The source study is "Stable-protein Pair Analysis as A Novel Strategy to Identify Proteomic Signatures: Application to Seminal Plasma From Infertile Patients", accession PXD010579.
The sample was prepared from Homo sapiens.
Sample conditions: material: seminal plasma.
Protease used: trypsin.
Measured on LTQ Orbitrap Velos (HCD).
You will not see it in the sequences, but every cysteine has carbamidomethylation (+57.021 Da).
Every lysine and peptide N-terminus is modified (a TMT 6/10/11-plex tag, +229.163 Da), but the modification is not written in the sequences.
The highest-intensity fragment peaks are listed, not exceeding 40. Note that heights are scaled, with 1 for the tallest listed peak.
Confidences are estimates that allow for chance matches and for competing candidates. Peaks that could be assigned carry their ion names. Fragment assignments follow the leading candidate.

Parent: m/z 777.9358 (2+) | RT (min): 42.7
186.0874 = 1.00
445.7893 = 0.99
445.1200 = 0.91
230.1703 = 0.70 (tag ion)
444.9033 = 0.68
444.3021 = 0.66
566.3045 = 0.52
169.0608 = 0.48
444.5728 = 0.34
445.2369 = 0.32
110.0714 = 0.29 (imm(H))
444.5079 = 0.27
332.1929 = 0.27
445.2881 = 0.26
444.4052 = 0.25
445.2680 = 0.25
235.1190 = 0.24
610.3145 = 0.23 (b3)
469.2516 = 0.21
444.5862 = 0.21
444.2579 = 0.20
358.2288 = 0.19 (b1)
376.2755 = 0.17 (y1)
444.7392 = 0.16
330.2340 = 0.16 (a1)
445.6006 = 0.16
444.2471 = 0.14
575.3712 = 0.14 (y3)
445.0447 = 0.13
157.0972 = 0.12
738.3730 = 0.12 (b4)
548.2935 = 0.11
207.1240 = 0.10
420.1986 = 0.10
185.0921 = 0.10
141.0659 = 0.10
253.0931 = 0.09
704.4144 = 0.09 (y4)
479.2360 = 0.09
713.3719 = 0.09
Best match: QHDQLEAQK
How sure: highly likely
Modifications: only the fixed ones; Formula: C61[13C]8H113N17[15N]2O21; Calculated mass: 1553.8567 Da; Precursor error: +0.2 ppm; Share of listed intensity explained: 18%; Bonds covered: 6 of 8; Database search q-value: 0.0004; Protein: Nucleobindin-2 (NUCB2, P80303); Protein positions: 378-386; Species: Homo sapiens; Precursor neutral mass: 1553.857 Da